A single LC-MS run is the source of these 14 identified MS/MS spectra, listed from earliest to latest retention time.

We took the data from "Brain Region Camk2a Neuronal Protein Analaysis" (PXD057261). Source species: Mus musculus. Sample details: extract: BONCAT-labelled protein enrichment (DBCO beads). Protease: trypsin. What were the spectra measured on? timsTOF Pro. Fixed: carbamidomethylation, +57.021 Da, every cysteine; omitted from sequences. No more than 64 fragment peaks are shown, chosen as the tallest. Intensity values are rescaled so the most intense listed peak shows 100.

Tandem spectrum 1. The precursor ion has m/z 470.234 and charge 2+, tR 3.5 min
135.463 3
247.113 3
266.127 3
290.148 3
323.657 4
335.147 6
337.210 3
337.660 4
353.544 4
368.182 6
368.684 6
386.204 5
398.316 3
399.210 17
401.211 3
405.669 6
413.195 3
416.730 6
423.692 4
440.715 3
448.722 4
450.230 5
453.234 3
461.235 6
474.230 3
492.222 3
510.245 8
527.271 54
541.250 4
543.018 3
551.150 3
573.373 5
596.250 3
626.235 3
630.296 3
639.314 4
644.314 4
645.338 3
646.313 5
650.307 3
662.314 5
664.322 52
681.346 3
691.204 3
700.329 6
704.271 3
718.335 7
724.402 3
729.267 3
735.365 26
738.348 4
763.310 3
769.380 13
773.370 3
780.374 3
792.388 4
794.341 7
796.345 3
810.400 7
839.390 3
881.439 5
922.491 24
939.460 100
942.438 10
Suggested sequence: GFAHQHSR, confident
Modified residues: none
Calculated monoisotopic mass: 938.4471 Da
Bond coverage: 4 of 7
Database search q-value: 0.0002
What each peak is: 323.657 y5-18^2; 368.182 y6^2; 399.210 y3; 413.195 b4; 510.245 y4-17; 527.271 y4; 541.250 b5; 646.313 y5-18; 664.322 y5; 718.335 y6-17; 735.365 y6; 939.460 p

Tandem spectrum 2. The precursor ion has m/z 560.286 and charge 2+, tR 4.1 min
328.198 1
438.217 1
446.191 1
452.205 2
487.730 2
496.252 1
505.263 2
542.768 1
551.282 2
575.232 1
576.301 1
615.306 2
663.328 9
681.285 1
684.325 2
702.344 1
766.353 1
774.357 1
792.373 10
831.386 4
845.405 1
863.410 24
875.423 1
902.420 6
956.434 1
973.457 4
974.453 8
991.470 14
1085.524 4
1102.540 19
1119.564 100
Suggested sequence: KQAESASEAAK, confident
Modified residues: none
Calculated monoisotopic mass: 1118.5568 Da
Bond coverage: 10 of 10
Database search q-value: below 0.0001
What each peak is: 328.198 b3; 487.730 y10-17^2; 505.263 y5; 551.282 p-18^2; 576.301 y6; 615.306 b6; 663.328 y7; 684.325 b7-18; 702.344 b7; 774.357 y8-18; 792.373 y8; 831.386 b8; 845.405 y9-18; 863.410 y9; 902.420 b9; 956.434 b10-17; 973.457 b10; 974.453 y10-17; 991.470 y10; 1119.564 p

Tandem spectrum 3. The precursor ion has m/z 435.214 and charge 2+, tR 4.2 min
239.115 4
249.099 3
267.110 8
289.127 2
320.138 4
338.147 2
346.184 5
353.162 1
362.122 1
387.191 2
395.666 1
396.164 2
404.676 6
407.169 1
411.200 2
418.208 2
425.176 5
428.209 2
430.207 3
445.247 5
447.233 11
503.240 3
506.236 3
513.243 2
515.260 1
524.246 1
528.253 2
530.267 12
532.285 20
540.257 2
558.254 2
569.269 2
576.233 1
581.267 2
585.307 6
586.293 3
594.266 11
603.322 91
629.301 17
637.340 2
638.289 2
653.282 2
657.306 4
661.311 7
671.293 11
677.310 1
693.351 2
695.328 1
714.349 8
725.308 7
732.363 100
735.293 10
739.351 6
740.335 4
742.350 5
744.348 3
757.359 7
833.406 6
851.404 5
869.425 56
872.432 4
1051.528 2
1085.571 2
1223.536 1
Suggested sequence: HEASVGGGR, confident
Modified residues: none
Calculated monoisotopic mass: 868.4151 Da
Bond coverage: 7 of 8
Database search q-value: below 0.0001
What each peak is: 239.115 a2; 249.099 b2-18; 267.110 b2; 320.138 b3-18; 338.147 b3; 346.184 y4; 407.169 b4-18; 425.176 b4; 445.247 y5; 506.236 b5-18; 515.260 y6-17; 524.246 b5; 532.285 y6; 581.267 b6; 585.307 y7-18; 586.293 y7-17; 603.322 y7; 638.289 b7; 677.310 b8-18; 714.349 y8-18; 732.363 y8; 869.425 p

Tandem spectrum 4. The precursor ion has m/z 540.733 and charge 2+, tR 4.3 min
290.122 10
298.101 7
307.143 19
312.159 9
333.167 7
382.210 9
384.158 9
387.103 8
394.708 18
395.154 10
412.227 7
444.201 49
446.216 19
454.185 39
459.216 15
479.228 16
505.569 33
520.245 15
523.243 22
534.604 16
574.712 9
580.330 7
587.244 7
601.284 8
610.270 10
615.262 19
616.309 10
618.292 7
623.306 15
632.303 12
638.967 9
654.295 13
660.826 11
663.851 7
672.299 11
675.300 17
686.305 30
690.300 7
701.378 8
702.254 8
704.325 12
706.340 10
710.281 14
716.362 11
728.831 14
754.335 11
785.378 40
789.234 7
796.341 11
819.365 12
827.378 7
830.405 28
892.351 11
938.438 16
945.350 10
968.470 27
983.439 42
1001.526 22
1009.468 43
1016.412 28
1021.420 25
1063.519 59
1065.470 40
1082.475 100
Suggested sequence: [-17.0265]-QADPGFFCR, probable
Modified residues: cyclisation to pyroglutamate on the N-terminus
Calculated monoisotopic mass: 1079.4495 Da
Bond coverage: 2 of 8
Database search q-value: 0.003
What each peak is: 298.101 b3; 395.154 b4; 686.305 y5

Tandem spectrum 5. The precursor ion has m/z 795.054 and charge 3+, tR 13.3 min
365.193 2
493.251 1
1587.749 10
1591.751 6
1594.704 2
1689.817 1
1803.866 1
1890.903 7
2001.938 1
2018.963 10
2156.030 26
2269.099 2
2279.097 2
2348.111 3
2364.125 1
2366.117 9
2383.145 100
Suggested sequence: NLHQSNFSLSGAQIDDNNPRR, probable
Modified residues: none
Calculated monoisotopic mass: 2382.1425 Da
Bond coverage: 6 of 20
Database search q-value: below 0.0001
What each peak is: 365.193 b3; 493.251 b4; 1689.817 y15; 1803.866 y16; 1890.903 y17; 2001.938 y18-17; 2018.963 y18; 2156.030 y19; 2269.099 y20; 2383.145 p

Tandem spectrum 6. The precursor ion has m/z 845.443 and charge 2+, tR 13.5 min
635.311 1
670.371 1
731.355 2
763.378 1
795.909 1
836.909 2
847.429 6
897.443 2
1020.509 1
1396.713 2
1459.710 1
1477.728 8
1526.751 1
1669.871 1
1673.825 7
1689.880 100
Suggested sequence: VIQLTDKEQSNWTK, probable
Modified residues: none
Calculated monoisotopic mass: 1688.8733 Da
Bond coverage: 5 of 13
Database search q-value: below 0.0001
What each peak is: 635.311 y5; 670.371 b6; 763.378 y6; 795.909 y13^2; 1020.509 y8; 1459.710 y12-18; 1477.728 y12; 1526.751 b13-17; 1689.880 p

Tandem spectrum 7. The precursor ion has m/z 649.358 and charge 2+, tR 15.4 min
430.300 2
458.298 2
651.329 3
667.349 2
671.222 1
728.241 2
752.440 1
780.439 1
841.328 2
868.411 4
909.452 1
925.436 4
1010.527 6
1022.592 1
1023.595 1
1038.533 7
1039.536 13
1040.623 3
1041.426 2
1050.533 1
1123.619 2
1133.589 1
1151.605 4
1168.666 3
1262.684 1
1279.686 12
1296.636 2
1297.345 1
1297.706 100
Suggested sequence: EEPQRLDGLLK, probable
Modified residues: none
Calculated monoisotopic mass: 1296.7038 Da
Bond coverage: 5 of 10
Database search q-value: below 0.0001
What each peak is: 430.300 y4; 868.411 b7; 925.436 b8; 1010.527 a9; 1022.592 y9-17; 1023.595 y9-17+i; 1038.533 b9; 1133.589 b10-18; 1151.605 b10; 1168.666 y10; 1297.706 p

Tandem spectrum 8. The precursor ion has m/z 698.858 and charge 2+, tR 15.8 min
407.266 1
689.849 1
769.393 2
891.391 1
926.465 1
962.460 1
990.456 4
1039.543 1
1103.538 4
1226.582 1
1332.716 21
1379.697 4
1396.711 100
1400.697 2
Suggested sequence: REEIM[+15.9949]ESVLFK, probable
Modified residues: oxidation on M5
Calculated monoisotopic mass: 1395.7068 Da
Bond coverage: 3 of 10
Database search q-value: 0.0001
What each peak is: 407.266 y3; 689.849 p-18^2; 891.391 b7; 962.460 a8; 990.456 b8; 1039.543 b9-64; 1103.538 b9; 1396.711 p

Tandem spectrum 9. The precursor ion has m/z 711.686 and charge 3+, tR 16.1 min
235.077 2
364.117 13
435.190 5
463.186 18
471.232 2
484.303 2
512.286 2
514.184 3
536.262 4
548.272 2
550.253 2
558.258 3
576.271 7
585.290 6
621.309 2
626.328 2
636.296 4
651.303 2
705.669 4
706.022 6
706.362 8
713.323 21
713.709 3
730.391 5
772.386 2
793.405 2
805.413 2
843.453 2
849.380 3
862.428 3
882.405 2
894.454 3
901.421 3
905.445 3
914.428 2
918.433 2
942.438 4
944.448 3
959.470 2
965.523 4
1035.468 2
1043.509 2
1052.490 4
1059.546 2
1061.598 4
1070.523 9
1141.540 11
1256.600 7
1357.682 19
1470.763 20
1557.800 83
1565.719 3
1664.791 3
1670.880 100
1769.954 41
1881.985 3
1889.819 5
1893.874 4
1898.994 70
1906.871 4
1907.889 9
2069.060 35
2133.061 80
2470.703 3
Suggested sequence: SM[+15.9949]EVLSITDAGSGGSPVPTRR, probable
Modified residues: oxidation on M2
Calculated monoisotopic mass: 2132.0532 Da
Bond coverage: 6 of 20
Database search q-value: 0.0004
What each peak is: 235.077 b2; 364.117 b3; 435.190 a4; 463.186 b4; 548.272 a5; 558.258 b5-18; 576.271 b5; 706.022 p-17^3; 706.362 p-17^3+i; 1357.682 y14; 1470.763 y15; 1557.800 y16; 1670.880 y17; 1769.954 y18; 1898.994 y19; 2133.061 p

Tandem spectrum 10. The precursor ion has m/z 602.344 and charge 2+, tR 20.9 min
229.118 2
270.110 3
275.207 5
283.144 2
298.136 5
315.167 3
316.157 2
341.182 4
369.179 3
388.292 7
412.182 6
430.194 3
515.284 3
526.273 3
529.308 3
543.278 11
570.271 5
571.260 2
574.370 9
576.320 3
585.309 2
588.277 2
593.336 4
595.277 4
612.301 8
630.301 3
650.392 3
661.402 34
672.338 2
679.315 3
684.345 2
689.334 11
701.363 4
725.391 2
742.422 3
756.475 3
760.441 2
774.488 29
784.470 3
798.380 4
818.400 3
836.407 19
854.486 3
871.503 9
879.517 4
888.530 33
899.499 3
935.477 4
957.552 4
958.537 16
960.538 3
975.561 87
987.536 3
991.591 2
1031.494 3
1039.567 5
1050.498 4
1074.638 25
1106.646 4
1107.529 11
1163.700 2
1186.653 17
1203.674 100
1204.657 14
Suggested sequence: [+42.0106]-SVSNLSWLKK, confident
Modified residues: acetylation on the N-terminus
Calculated monoisotopic mass: 1202.6659 Da
Bond coverage: 8 of 9
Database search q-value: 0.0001
What each peak is: 229.118 b2; 275.207 y2; 298.136 b3-18; 315.167 SNL internal; 388.292 y3; 412.182 b4-18; 430.194 b4; 515.284 a5; 529.308 y9-17^2; 543.278 b5; 574.370 y4; 593.336 p-18^2; 612.301 b6-18; 661.402 y5; 756.475 y6-18; 774.488 y6; 798.380 b7-18; 871.503 y7-17; 888.530 y7; 957.552 y8-18; 958.537 y8-17; 975.561 y8; 1039.567 b9-18; 1074.638 y9; 1203.674 p

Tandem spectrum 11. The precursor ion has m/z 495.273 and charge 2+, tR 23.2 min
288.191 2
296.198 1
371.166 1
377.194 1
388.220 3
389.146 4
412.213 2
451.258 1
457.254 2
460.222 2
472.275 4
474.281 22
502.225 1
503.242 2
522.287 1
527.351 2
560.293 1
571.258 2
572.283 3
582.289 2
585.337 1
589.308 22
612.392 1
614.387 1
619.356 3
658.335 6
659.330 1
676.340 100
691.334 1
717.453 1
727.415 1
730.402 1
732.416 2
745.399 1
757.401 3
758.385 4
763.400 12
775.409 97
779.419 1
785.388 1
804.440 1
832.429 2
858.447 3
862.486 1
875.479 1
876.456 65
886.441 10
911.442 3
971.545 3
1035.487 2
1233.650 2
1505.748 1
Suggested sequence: LTVSDWLR, confident
Modified residues: none
Calculated monoisotopic mass: 988.5342 Da
Bond coverage: 5 of 7
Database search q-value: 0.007
What each peak is: 296.198 b3-18; 389.146 SDW internal; 457.254 y3-17; 474.281 y3; 502.225 SDWL internal; 572.283 y4-17; 589.308 y4; 658.335 y5-18; 676.340 y5; 757.401 y6-18; 758.385 y6-17; 775.409 y6; 858.447 y7-18; 876.456 y7

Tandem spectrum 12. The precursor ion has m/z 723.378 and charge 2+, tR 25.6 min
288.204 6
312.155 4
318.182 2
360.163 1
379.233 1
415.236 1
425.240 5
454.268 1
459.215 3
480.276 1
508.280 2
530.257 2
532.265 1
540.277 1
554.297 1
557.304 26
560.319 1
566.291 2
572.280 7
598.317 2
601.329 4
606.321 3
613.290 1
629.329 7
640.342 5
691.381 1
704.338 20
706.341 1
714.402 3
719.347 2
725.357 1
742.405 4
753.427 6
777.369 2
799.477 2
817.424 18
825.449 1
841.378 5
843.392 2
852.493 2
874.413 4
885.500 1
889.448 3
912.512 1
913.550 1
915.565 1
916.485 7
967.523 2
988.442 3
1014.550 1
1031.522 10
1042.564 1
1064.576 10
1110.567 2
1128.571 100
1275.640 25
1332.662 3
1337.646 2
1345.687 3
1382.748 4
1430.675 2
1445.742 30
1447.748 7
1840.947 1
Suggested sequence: LGFPDVIM[+15.9949]PGDIR, confident
Modified residues: oxidation on M8
Calculated monoisotopic mass: 1444.7384 Da
Bond coverage: 9 of 12
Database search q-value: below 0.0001
What each peak is: 288.204 y2; 312.155 PDV internal; 318.182 b3; 415.236 b4; 425.240 PDVI internal; 530.257 b5; 540.277 y5-17; 557.304 y5; 629.329 b6; 640.342 y6-64; 691.381 p-64^2; 704.338 y6; 742.405 b7; 753.427 y7-64; 817.424 y7; 825.449 b8-64; 852.493 y8-64; 889.448 b8; 916.485 y8; 967.523 y9-64; 1031.522 y9; 1064.576 y10-64; 1110.567 y10-18; 1128.571 y10; 1275.640 y11; 1332.662 y12; 1445.742 p

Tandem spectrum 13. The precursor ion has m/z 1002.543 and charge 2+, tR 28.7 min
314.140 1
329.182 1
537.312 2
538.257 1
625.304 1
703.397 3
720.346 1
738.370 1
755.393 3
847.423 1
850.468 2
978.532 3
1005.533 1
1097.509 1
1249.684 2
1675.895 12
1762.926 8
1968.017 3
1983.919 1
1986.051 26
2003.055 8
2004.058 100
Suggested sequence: QLSPESLGTLQFGELSLGK, probable
Modified residues: none
Calculated monoisotopic mass: 2003.0575 Da
Bond coverage: 6 of 18
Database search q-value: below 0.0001
What each peak is: 329.182 b3; 538.257 b5-17; 703.397 y7; 738.370 b7-17; 755.393 b7; 850.468 y8; 978.532 y9; 1249.684 y12; 1675.895 y16; 1762.926 y17; 2004.058 p

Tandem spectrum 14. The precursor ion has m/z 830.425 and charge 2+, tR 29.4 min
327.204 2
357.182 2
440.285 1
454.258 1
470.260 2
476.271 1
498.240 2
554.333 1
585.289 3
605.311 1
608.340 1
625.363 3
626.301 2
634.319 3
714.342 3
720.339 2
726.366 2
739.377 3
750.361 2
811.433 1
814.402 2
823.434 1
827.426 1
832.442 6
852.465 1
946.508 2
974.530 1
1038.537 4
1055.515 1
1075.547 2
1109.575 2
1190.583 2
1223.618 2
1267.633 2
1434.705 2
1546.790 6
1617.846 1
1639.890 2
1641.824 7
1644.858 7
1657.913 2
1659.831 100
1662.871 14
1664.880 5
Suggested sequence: [+42.0106]-AKDLDELLDEVETK, probable
Modified residues: acetylation on the N-terminus
Calculated monoisotopic mass: 1658.8251 Da
Bond coverage: 9 of 13
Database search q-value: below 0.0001
What each peak is: 357.182 b3; 470.260 b4; 476.271 y4; 585.289 b5; 605.311 y5; 714.342 b6; 720.339 y6; 827.426 b7; 946.508 y8; 1055.515 b9; 1075.547 y9; 1190.583 y10; 1546.790 y13; 1659.831 p